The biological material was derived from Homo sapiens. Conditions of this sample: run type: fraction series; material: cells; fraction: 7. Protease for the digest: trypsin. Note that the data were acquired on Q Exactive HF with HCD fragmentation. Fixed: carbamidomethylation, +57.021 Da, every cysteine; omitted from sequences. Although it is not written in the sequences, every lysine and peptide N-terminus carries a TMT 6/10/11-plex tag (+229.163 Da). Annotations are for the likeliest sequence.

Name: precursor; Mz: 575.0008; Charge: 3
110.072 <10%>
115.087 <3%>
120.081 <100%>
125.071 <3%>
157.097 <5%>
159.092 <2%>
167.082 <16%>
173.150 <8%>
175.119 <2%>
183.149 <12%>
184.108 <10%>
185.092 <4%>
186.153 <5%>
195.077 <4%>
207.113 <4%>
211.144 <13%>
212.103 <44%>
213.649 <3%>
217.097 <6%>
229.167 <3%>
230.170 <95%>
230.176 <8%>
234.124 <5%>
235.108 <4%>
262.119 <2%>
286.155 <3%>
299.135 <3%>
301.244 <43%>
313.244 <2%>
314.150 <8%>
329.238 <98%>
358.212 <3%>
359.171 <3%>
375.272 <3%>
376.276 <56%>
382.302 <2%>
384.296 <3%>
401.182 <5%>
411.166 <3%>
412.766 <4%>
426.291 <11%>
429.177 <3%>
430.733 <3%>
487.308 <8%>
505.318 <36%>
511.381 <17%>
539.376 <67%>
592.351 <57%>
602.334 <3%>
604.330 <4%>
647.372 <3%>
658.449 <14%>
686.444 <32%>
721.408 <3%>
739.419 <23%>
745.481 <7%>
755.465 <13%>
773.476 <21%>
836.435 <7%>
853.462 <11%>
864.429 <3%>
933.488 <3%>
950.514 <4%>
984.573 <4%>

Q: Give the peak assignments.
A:
376.276 → y1
505.318 → y2
592.351 → y3
739.419 → y4
853.462 → y5
950.514 → y6
329.238 → b1
426.291 → b2
539.376 → b3
686.444 → b4
773.476 → b5
984.573 → b7
487.308 → y2-H2O
721.408 → y4-H2O
836.435 → y5-NH3
933.488 → y6-NH3
755.465 → b5-H2O
301.244 → a1
511.381 → a3
658.449 → a4
745.481 → a5
157.097 → internal SP-CO
167.082 → internal SP-H2O
183.149 → internal PL-CO
184.108 → internal PN-CO
185.092 → internal SP
207.113 → internal FS-CO
211.144 → internal PL
212.103 → internal PN
217.097 → internal FS-H2O
234.124 → internal NF-CO
235.108 → internal FS
262.119 → internal NF
299.135 → internal SPN
358.212 → internal PLF
359.171 → internal PNF
120.081 → imm. F
230.170 → whole tag

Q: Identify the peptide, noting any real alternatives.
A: VPLFSPNFSEK (confident, 99%)

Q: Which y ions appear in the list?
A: y1, y2, y3, y4, y5 and y6.

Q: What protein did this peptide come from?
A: Zinc phosphodiesterase ELAC protein 2 (ELAC2, Q9BQ52), residues 732 to 742.

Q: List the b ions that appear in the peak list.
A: b1, b2, b3, b4, b5 and b7.

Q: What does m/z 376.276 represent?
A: m/z 376.276 = y1; the last residue (K), charge 1+.